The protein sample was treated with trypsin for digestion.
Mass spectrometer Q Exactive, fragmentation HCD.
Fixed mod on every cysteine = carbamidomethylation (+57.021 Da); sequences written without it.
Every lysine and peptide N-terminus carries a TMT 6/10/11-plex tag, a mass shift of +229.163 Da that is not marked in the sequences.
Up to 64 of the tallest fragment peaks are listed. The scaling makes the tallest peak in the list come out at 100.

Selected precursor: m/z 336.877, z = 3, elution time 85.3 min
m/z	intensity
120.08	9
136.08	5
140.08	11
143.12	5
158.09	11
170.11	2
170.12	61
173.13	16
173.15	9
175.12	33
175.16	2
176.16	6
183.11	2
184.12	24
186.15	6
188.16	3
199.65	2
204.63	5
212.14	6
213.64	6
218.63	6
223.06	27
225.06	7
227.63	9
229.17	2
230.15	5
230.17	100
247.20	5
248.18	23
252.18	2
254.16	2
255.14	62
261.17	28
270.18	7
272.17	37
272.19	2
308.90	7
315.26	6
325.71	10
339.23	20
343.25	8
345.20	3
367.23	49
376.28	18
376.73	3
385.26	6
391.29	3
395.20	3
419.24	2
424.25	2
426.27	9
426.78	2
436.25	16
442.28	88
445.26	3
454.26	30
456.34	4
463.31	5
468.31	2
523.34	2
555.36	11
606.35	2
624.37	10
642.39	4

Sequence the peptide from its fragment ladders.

Precursor m/z 336.877, charge 3+, neutral mass 1007.609 Da.

Take water plus a proton (19.018) as the start and read the y series from the C-terminus:
y1 175.12: +156.10 = R
y2 272.17: +97.05 = P
y3 385.26: +113.09 = L/I
y4 442.28: +57.02 = G
y5 555.36: +113.08 = L/I
y6 642.39: +87.03 = S
Intact peptide (MH+) less the final y ion: 366.23 = H with the terminal +229.16

b ions, from the N-terminus, starting at a proton (1.007):
b1 367.23: +366.22 = H with the terminal +229.16
b2 454.26: +87.03 = S
b4 624.37: +170.11 = possibly A + V, or G + L/I (order not shown)
Last b -> MH+ - H2O (whole peptide): 366.24 = a gap, left open

The matched sequence, HSLGLPR, has a theoretical mass of 1007.608 Da. The ladders do not distinguish L from I.

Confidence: 0.99
Explained peaks: 175.12 = y1 | 272.17 = y2 | 385.26 = y3 | 442.28 = y4 | 555.36 = y5 | 642.39 = y6 | 367.23 = b1 | 184.12 = b1^2 | 454.26 = b2 | 227.63 = b2^2 | 624.37 = b4 | 158.09 = y1-NH3 | 254.16 = y2-H2O | 255.14 = y2-NH3 | 436.25 = b2-H2O | 218.63 = b2-H2O^2 | 606.35 = b4-H2O | 339.23 = a1 | 426.27 = a2 | 230.17 = tag ion